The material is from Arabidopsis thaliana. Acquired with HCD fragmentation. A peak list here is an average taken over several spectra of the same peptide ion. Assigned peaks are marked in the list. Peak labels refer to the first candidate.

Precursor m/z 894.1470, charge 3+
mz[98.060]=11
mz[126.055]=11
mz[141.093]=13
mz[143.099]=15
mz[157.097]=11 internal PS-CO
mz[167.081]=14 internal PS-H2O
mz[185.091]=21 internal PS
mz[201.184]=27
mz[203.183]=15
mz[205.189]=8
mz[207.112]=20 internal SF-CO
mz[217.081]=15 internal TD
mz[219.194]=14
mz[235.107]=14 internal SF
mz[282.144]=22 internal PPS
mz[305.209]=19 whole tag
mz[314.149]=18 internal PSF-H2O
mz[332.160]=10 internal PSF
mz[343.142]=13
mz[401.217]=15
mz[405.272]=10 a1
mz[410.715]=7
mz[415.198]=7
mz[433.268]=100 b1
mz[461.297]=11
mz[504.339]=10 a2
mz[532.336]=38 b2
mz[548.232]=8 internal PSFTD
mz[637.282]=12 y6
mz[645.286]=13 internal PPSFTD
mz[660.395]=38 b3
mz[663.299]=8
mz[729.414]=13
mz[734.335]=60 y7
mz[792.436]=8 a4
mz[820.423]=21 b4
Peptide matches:
#1 [iTRAQ8plex]-QVQC[Carbamidomethyl]ISFIAYK[iTRAQ8plex]PPSFTDA [probable]
PTMs: an iTRAQ 8-plex tag on the N-terminus, carbamidomethylation on C4 and an iTRAQ 8-plex tag on K11
Monoisotopic mass: 2679.4192 Da
Cleavages seen: 6 of 17
Protein: Ribulose bisphosphate carboxylase small subunit 1B, chloroplastic (RBCS-1B, P10796)
Organism: Arabidopsis thaliana
Order not fixed by the main ion series: I5-K11, P13-A18